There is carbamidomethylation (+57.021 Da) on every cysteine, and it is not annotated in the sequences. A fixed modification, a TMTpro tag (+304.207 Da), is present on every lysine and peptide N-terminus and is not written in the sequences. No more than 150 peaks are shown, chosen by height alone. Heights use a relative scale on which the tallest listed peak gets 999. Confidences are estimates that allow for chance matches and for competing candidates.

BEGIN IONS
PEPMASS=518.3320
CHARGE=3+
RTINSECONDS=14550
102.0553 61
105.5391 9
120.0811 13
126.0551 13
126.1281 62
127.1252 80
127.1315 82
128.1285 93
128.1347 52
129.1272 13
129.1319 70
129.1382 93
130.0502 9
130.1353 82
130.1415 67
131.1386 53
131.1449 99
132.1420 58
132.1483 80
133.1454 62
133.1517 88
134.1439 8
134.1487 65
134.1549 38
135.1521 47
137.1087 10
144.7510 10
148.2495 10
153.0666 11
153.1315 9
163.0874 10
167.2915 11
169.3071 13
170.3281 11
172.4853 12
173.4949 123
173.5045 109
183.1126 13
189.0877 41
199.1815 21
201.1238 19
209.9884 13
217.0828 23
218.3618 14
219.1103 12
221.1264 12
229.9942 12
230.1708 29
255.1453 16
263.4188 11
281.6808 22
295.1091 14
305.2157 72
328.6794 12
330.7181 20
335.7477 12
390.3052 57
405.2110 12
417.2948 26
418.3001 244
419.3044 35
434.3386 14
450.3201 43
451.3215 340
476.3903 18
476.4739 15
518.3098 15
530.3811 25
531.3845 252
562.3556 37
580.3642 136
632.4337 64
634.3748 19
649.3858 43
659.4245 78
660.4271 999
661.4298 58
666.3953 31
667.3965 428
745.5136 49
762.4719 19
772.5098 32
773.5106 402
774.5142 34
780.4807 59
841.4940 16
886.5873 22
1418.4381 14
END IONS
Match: LIEILSEK, 99%
Chemical formula: C59[13C]14H127N11[15N]4O20; Calculated monoisotopic mass: 1551.9733 Da; Explained intensity: 84%; Bonds covered: 7 of 7; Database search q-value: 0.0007; Neutral mass: 1551.974 Da
Ion assignments: 451.3215 (y_1), 580.3642 (y_2), 667.3965 (y_3), 780.4807 (y_4), 418.3001 (b_1), 531.3845 (b_2), 660.4271 (b_3), 773.5106 (b_4), 886.5873 (b_5), 562.3556 (y_2-H2O), 281.6808 (y_2-H2O²⁺), 649.3858 (y_3-H2O), 762.4719 (y_4-H2O), 390.3052 (a_1), 632.4337 (a_3), 745.5136 (a_4), 183.1126 (int LS-H2O), 189.0877 (int SE-CO), 201.1238 (int LS), 217.0828 (int SE), 102.0553 (immonium E), 305.2157 (intact tag), 126.1281 (tag reporter), 127.1252 (tag reporter), 127.1315 (tag reporter), 128.1285 (tag reporter), 128.1347 (tag reporter), 129.1272 (tag reporter), 129.1319 (tag reporter), 129.1382 (tag reporter), 130.1353 (tag reporter), 130.1415 (tag reporter), 131.1386 (tag reporter), 131.1449 (tag reporter), 132.1420 (tag reporter), 132.1483 (tag reporter), 133.1454 (tag reporter), 133.1517 (tag reporter), 134.1439 (tag reporter), 134.1487 (tag reporter), 134.1549 (tag reporter), 135.1521 (tag reporter), 419.3044 (b_1 M+1), 661.4298 (b_3 M+1), 774.5142 (b_4 M+1)

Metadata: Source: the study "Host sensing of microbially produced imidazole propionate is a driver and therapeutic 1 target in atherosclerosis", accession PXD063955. The sample is from Mus musculus. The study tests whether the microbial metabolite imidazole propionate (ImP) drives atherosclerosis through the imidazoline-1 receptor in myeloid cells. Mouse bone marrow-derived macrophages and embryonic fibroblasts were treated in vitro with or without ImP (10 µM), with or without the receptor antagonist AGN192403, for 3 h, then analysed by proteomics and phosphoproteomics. Cleavage enzyme: trypsin. Run on Orbitrap Fusion, fragmented with HCD.